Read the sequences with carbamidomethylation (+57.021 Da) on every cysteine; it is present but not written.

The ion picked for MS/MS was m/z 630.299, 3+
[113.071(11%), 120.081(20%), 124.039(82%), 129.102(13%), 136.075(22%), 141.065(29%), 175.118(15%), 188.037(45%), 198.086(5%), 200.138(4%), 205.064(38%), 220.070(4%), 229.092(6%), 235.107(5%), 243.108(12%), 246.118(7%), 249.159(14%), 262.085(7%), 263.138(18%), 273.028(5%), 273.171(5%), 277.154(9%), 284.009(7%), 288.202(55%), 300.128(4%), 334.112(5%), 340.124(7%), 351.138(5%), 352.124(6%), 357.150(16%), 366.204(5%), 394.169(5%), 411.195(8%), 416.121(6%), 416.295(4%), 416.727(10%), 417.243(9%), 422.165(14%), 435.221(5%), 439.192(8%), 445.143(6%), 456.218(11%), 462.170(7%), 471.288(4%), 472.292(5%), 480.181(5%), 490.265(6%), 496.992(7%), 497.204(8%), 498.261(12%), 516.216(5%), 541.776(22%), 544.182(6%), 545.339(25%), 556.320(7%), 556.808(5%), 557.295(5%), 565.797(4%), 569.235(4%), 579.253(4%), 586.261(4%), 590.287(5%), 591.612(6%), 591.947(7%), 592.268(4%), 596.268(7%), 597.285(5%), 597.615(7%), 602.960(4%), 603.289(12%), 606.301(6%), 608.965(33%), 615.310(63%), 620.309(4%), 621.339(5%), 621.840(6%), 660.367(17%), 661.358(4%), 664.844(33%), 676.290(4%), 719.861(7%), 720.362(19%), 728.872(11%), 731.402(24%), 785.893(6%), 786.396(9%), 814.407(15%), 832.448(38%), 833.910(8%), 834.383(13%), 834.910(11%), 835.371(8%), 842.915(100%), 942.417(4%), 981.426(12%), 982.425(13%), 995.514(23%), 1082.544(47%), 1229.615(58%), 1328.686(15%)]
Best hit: GM[Oxidation]GGNQVFSYTADKEIR - 99%
PTMs: oxidation on M2 | Bonds covered: 15 of 16 | Organism: Homo sapiens | Observed mass: 1887.875 Da | Order not shown by the fragments: G1-M2
Labelled peaks: 120.081: imm F | 136.075: imm Y | 141.065: b2-CH4SO | 175.118: y1 | 198.086: b3-CH4SO | 205.064: b2 | 229.092: internal GGN | 235.107: internal FS | 243.108: internal NQ | 262.085: b3 | 273.171: y4 2+ | 288.202: y2 | 300.128: internal GNQ | 357.150: internal GGNQ | 366.204: y6 2+ | 416.121: b5-NH3 | 416.727: y7 2+ | 417.243: y3 | 498.261: y8 2+ | 541.776: y9 2+ | 544.182: b6-NH3 | 545.339: y4 | 606.301: y10-H2O 2+ | 608.965: precursor-CH4SO 3+ | 615.310: y10 2+ | 660.367: y5 | 664.844: y11 2+ | 719.861: y12-H2O 2+ | 720.362: y12-NH3 2+ | 728.872: y12 2+ | 731.402: y6 | 785.893: y13 2+ | 786.396: y13 2+ 13C | 814.407: y14 2+ | 832.448: y7 | 833.910: y15-H2O 2+ | 842.915: y15 2+ | 995.514: y8 | 1082.544: y9 | 1229.615: y10 | 1328.686: y11

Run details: Species: Homo sapiens. Fragmented using HCD.